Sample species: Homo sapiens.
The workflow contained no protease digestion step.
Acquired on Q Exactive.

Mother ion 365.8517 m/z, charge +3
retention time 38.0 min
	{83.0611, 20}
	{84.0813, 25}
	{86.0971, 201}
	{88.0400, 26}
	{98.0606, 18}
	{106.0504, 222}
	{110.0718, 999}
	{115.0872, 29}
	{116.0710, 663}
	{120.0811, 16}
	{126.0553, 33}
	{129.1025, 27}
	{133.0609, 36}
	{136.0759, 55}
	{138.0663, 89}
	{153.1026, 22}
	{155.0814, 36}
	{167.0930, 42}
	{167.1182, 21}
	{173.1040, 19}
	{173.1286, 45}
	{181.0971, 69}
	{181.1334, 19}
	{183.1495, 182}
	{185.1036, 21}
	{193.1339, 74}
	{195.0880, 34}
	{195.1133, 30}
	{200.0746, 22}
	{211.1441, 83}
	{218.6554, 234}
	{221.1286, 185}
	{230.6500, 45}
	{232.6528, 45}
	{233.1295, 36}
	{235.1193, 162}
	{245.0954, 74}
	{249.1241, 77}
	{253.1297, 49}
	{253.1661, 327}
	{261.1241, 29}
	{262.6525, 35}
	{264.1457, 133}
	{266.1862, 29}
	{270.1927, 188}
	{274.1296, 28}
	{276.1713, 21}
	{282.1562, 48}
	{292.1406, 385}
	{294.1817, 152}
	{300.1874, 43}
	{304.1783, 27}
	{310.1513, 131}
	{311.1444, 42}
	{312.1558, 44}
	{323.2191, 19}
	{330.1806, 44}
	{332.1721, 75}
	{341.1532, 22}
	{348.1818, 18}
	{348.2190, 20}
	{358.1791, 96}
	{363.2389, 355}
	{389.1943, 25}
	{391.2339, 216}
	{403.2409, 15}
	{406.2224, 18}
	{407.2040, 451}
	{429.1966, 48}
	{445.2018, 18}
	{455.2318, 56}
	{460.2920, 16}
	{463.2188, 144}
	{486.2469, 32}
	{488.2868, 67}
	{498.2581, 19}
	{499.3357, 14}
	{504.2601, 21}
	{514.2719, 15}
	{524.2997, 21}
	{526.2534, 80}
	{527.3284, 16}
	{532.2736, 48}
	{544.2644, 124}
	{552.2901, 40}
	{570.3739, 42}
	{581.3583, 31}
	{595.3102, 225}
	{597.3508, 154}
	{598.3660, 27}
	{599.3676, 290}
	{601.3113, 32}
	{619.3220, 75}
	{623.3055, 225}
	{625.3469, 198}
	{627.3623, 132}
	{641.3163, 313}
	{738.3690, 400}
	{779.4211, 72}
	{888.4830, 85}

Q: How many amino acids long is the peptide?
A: 10 amino acid residues.

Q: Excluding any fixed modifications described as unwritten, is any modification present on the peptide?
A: Yes, oxidation on M1.

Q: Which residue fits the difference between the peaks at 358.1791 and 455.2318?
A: Gap 97.0527: proline (P), residue mass 97.0528.

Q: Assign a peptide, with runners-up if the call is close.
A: M[Oxidation]PLPPHPGHP
P(correct): 0.99
Other candidates: none

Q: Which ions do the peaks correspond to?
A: {"86.0971": "immonium L/I", "98.0606": "y1-H2O", "110.0718": "immonium H", "116.0710": "y1", "181.0971": "b2-CH4SO", "235.1193": "y2-H2O", "245.0954": "b2", "253.1297": "y2", "292.1406": "y3-H2O", "294.1817": "b3-CH4SO", "310.1513": "y3", "332.1721": "internal PPH", "358.1791": "b3", "389.1943": "y4-H2O", "391.2339": "b4-CH4SO", "407.2040": "y4", "429.1966": "internal HPGH", "455.2318": "b4", "486.2469": "internal PPHPG", "488.2868": "b5-CH4SO", "526.2534": "internal PHPGH", "544.2644": "y5", "552.2901": "b5", "623.3055": "internal PPHPGH", "625.3469": "b6-CH4SO", "641.3163": "y6", "738.3690": "y7", "779.4211": "b8-CH4SO"}

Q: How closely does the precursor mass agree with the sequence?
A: Referenced to the computed m/z of 365.8517, the error is +0.1 ppm.

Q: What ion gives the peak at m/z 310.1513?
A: The annotation at m/z 310.1513 is y3, which stands for the last 3 residues (GHP), charge 1+.